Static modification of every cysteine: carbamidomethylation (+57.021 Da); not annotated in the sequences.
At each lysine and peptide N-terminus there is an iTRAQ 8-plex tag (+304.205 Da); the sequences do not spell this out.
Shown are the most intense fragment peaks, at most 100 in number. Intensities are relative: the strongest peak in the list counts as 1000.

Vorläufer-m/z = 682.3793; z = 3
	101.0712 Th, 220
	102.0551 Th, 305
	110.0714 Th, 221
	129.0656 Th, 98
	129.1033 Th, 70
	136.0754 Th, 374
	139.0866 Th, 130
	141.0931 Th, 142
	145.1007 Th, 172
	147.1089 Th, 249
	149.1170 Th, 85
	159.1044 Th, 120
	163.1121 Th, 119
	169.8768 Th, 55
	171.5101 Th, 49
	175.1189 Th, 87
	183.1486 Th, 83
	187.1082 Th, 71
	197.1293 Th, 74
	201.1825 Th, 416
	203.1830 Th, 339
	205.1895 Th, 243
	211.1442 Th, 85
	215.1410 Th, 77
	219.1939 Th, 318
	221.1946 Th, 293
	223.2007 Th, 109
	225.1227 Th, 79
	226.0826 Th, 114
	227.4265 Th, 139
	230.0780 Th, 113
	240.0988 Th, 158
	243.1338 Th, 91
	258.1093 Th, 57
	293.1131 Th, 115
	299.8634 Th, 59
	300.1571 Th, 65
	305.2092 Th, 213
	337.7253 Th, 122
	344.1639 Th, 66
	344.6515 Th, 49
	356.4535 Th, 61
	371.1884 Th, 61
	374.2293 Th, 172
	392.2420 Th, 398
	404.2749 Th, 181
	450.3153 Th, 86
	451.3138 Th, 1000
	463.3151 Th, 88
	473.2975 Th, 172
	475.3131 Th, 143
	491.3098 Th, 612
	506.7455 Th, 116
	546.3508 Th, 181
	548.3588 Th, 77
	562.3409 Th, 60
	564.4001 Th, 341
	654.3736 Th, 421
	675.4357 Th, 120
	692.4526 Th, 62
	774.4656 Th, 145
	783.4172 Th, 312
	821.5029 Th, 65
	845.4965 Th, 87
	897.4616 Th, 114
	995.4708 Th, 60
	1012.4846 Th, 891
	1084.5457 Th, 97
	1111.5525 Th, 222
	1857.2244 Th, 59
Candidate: SVYENDVLEQLK (99%)
PTMs: only the fixed ones
Formula: C77[13C]14H149N21[15N]2O29
Theoretical neutral mass: 2044.1302 Da
Mass error: -6.9 ppm
Share of listed intensity explained: 54%
Bond coverage: 11 of 11
Order taken from the database: none
Explained peaks:
451.3138 → y1+
564.4001 → y2+
692.4526 → y3+
821.5029 → y4+
392.2420 → b1+
491.3098 → b2+
654.3736 → b3+
783.4172 → b4+
897.4616 → b5+
1012.4846 → b6+
1111.5525 → b7+
675.4357 → y3-NH3+
473.2975 → b2-H2O+
995.4708 → b6-NH3+
463.3151 → a2+
225.1227 → int. LE-H2O
230.0780 → int. ND
240.0988 → int. EQ-H2O
243.1338 → int. LE
258.1093 → int. EQ
293.1131 → int. YE
371.1884 → int. LEQ
101.0712 → immonium Q
102.0551 → immonium E
136.0754 → immonium Y
305.2092 → intact tag

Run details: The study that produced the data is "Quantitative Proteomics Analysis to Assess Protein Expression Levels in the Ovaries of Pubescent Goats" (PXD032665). Sample origin: Capra hircus. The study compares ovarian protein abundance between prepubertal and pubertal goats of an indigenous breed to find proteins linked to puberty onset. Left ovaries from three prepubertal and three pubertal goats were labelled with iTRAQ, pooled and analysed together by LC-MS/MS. Sample details: strain: Anhui white goat; material: ovary; itraq mix: prepubertal and pubertal ovaries. The enzyme used for digestion was trypsin. The mass spectrometer was Q Exactive HF.